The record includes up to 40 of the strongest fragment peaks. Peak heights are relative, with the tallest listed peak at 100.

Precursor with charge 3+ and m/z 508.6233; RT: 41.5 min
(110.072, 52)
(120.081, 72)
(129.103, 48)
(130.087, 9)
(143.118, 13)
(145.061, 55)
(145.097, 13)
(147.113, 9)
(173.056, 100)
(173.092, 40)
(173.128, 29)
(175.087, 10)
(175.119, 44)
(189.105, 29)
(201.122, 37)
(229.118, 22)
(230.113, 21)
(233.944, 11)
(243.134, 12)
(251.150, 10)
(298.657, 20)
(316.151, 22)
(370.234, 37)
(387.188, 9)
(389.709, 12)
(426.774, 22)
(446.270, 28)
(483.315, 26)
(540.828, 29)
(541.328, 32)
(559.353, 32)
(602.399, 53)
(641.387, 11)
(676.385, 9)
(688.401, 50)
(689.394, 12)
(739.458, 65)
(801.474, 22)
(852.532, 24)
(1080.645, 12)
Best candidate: [Carbamyl]-EASIDILHSIVKR
ID confidence: 0.99
Theoretical neutral mass: 1522.8467 Da | Error: +0.9 ppm | Share of listed intensity explained: 58% | From protein: 26S proteasome non-ATPase regulatory subunit 11 (PSMD11, O00231) | Location: 21-33 | Taxon: Homo sapiens | Neutral mass: 1522.848 Da
Fragment annotation: 175.119 y1 | 602.399 y5 | 739.458 y6 | 370.234 y6^2 | 852.532 y7 | 426.774 y7^2 | 483.315 y8^2 | 1080.645 y9 | 540.828 y9^2 | 173.056 b1 | 145.061 a1 | 173.128 internal SI-CO | 201.122 internal SI | 229.118 internal ID | 251.150 internal LH | 316.151 internal SID | 387.188 internal ASID | 110.072 imm. H | 541.328 y9^2 M+1

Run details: Taxonomy: Homo sapiens. Sample conditions: material: lung tissue; clinical group: adjacent non-tumor lung; method: label-free LC-MS/MS, Q Exactive, basic reversed-phase fractionation; fraction: bRPLC fraction 07. The digestion used trypsin. Tandem mass spectra were obtained by HCD.